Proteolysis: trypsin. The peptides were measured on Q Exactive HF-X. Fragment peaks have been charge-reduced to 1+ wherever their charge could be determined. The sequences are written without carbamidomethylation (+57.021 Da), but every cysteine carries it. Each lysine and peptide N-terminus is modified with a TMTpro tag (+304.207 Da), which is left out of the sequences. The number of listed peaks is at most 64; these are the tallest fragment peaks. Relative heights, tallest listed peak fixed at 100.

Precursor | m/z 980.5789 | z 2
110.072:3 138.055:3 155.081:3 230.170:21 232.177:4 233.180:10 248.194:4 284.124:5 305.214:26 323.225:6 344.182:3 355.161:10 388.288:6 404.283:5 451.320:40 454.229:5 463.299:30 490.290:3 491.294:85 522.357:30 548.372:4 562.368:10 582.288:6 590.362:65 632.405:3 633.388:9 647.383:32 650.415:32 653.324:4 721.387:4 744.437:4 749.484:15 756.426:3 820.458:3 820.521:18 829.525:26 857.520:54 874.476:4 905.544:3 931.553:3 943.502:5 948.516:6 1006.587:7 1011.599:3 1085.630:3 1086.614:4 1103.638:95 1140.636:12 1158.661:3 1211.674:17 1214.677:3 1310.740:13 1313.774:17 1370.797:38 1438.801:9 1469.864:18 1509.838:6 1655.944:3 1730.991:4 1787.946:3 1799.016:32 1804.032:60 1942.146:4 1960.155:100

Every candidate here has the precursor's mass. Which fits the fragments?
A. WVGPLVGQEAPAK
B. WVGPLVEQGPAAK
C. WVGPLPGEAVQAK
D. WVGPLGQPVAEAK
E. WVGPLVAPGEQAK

Option C. Matched b and y ion counts: 13 for A, 14 for B, 21 for C, 13 for D and 15 for E.

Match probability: 99%
Fragment ions:
m/z 155.081: internal GP
m/z 284.124: internal PGE
m/z 305.214: cleaved tag
m/z 355.161: internal PGEA
m/z 451.320: y1
m/z 454.229: internal PGEAV
m/z 463.299: a1
m/z 491.294: b1
m/z 522.357: y2
m/z 562.368: a2
m/z 582.288: internal PGEAVQ
m/z 590.362: b2
m/z 632.405: y3-H2O
m/z 633.388: y3-NH3
m/z 647.383: b3
m/z 650.415: y3
m/z 744.437: b4
m/z 749.484: y4
m/z 820.521: y5
m/z 829.525: a5
m/z 857.520: b5
m/z 931.553: y6-H2O
m/z 1006.587: y7
m/z 1011.599: b7
m/z 1085.630: y8-H2O
m/z 1086.614: y8-NH3
m/z 1103.638: y8
m/z 1140.636: b8
m/z 1211.674: b9
m/z 1310.740: b10
m/z 1313.774: y10
m/z 1370.797: y11
m/z 1438.801: b11
m/z 1469.864: y12
m/z 1509.838: b12
m/z 1960.155: prec